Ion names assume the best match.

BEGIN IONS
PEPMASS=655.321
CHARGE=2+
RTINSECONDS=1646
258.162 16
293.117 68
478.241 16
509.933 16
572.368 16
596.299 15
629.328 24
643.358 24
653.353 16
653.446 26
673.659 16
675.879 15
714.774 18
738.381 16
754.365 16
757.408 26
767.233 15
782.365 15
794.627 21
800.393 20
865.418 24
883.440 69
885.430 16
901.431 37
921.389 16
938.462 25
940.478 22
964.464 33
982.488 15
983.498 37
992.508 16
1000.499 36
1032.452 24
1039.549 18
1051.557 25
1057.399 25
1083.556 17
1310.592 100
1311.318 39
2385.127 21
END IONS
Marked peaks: 938.462 [y7], 901.431 [b7], 1000.499 [b8], 596.299 [b5-H2O], 982.488 [b8-H2O]
Match: EEINKWTVQY - very strong
Calculated mass: 1308.6350 Da | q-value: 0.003 | Precursor neutral mass: 1308.627 Da | Residues the ladder does not order: E1-I3, N4-T7, Q9-Y10

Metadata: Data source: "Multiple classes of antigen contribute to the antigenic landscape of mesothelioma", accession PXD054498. The sample comes from Homo sapiens. Protease treatment was omitted before the peptides were measured. The data come from Bruker Daltonics timsTOF series.